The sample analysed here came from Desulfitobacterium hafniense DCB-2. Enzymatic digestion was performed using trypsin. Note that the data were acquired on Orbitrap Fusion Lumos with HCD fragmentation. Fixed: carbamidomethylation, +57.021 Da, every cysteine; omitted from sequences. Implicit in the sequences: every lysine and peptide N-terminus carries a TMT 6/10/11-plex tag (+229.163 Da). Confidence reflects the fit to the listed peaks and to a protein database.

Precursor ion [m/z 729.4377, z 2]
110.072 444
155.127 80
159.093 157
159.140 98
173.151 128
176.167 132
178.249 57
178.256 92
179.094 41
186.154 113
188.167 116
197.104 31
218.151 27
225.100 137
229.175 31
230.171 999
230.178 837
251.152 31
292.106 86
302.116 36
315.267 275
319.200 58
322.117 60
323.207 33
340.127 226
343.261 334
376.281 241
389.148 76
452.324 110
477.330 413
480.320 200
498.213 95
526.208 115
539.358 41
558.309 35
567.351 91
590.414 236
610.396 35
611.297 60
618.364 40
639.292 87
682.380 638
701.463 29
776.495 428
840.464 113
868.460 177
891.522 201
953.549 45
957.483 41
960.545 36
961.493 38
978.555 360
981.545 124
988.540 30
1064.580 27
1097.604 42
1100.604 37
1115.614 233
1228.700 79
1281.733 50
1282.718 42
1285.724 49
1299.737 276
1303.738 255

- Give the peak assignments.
  376.28 y1 +K, 477.33 y2 +T, 590.41 y3 +L, 776.50 y4 +W, 891.52 y5 +D, 978.56 y6 +S, 1115.61 y7 +H, 558.31 y7^2, 343.26 b1 +I, 480.32 b2 +H, 567.35 b3 +S, 682.38 b4 +D, 868.46 b5 +W, 981.55 b6 +L, 960.55 y6-H2O, 1097.60 y7-H2O, 1064.58 b7-H2O, 452.32 a2, 539.36 a3, 840.46 a5, 953.55 a6, 197.10 internal HS-CO, 225.10 internal HS, 302.12 internal DW, 322.12 internal HSD-H2O, 340.13 internal HSD, 389.15 internal SDW, 526.21 internal HSDW, 110.07 H immonium, 159.09 W immonium, 230.17 intact tag

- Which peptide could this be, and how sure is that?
  1) IHSDWLTK	99%

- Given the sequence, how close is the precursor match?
  Calculated m/z 729.4295 implies an error of +11.3 ppm.

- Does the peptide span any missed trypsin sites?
  None present.

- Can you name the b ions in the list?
  b1, b2, b3, b4, b5 and b6.